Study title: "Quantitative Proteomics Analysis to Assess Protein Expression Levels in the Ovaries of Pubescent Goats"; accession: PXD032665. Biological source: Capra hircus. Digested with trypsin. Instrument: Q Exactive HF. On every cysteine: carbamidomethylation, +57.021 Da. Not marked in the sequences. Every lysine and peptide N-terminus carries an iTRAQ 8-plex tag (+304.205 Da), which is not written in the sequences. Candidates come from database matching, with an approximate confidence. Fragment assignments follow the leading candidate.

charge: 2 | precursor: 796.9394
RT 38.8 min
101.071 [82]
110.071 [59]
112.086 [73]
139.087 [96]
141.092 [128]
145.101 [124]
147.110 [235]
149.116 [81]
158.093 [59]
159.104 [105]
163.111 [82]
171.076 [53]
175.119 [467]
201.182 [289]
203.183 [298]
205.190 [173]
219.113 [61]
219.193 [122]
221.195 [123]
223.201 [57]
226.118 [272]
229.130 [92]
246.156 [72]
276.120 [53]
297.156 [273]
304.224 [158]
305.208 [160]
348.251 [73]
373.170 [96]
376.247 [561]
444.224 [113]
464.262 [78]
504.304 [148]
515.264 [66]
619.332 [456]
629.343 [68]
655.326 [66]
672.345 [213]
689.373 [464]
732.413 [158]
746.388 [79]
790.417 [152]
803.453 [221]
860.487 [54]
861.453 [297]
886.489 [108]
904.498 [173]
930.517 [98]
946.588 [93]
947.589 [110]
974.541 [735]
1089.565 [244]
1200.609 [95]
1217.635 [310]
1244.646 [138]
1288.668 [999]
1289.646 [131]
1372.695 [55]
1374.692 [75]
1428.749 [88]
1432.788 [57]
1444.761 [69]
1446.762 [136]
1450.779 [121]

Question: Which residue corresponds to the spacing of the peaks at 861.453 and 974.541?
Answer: The residue mass of leucine or isoleucine (L/I) is 113.084, which matches the gap of 113.088.

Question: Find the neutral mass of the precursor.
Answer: Multiplying (m/z − 1.00728) by 2 gives a neutral mass of 1591.864 Da.

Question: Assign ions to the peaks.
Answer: 175.12 -> y1; 246.16 -> y2; 464.26 -> y4; 689.37 -> y6; 790.42 -> y7; 861.45 -> y8; 974.54 -> y9; 1089.57 -> y10; 1217.64 -> y11; 376.25 -> b1; 504.30 -> b2; 619.33 -> b3; 732.41 -> b4; 803.45 -> b5; 904.50 -> b6; 158.09 -> y1-NH3; 229.13 -> y2-NH3; 672.35 -> y6-NH3; 1200.61 -> y11-NH3; 886.49 -> b6-H2O; 348.25 -> a1; 219.11 -> internal AF; 226.12 -> internal PQ; 297.16 -> internal PQA; 444.22 -> internal PQAF; 101.07 -> Imm-Q; 112.09 -> Imm-R-NH3

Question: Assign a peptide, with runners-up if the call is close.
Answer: AQDLATPQAFAR
Assignment confidence: firm

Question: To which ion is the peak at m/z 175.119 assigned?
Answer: The peak at m/z 175.119 is y1: the last residue (R), charge 1+.